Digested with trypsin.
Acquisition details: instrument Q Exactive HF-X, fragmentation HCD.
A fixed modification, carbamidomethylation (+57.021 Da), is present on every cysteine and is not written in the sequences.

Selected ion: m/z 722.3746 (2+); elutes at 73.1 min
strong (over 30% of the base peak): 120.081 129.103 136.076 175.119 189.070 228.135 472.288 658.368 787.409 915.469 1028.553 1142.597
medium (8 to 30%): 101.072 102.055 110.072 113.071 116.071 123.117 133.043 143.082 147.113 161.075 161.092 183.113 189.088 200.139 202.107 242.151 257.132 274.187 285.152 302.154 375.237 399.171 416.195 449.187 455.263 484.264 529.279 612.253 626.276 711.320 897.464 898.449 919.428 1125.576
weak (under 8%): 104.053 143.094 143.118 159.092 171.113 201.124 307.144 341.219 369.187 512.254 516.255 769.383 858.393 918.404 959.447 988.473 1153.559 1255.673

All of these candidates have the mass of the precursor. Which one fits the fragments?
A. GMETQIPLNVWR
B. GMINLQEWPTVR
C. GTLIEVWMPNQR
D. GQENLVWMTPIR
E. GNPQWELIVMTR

It is B, GMINLQEWPTVR. Matched b and y ions by option: 3 for A, 14 for B, 2 for C, 1 for D and 1 for E.

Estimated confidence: secure
Peaks accounted for:
y4: 472.29
y7: 915.47
y5: 658.37
y6: 787.41
y9: 1142.60
int IN: 228.14
y8: 1028.55
y1: 175.12
b2: 189.07
int IN-CO: 200.14
a2: 161.08
b3: 302.15
b4: 416.20
b5: 529.28
Q immonium: 101.07
y7-NH3: 898.45
b4-NH3: 399.17
int LQ: 242.15
y7-H2O: 897.46
y4-NH3: 455.26
y9-NH3: 1125.58
E immonium: 102.06
y2: 274.19
y3: 375.24
int TV-H2O: 183.11
W immonium: 159.09
M immonium: 104.05
int INL: 341.22
int TV: 201.12
y10: 1255.67
b5-NH3: 512.25